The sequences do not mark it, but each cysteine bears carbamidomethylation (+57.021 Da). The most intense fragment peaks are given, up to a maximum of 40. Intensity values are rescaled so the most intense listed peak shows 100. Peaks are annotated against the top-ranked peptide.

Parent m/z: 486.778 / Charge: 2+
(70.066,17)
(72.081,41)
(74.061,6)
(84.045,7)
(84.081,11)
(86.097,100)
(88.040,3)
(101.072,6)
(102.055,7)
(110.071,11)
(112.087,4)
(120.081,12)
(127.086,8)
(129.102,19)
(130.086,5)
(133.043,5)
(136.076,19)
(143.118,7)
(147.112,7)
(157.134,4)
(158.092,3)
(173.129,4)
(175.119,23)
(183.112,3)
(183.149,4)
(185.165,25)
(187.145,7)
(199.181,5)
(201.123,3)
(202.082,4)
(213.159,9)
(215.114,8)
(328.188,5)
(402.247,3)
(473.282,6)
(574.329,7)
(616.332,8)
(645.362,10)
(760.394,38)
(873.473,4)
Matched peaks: 175.119 is y1, 402.247 is y4, 473.282 is y5, 574.329 is y6, 645.362 is y7, 760.394 is y8, 873.473 is y9, 213.159 is b2, 328.188 is b3, 158.092 is y1-17, 215.114 is y2-17, 185.165 is a2, 72.081 is imm V, 74.061 is imm T, 86.097 is imm L/I, 88.040 is imm D, 112.087 is imm R-17
Rank 1: VLDATAGLGR [99%]
Mods: none; Molecular formula: C41H73N13O14; Monoisotopic mass: 971.5400 Da; Intensity explained: 62%; Backbone bonds with an ion: 7 of 9; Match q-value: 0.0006; Protein match: Ribosomal RNA small subunit methyltransferase J (rsmJ, Q9HXW0); Organism: Pseudomonas aeruginosa; Neutral mass: 971.541 Da; Residues whose order the peaks leave open: G7-G9

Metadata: Biological source: Pseudomonas aeruginosa BWHPSA046. Conditions of this sample: strain: PAO1; material: total cell lysate; extract: streptavidin enrichment of desthiobiotin-clicked proteins. The protease used was trypsin. The instrument used was Q Exactive Plus. These are deconvoluted peaks, so an ion of higher charge, the precursor included, can appear at its 1+ m/z.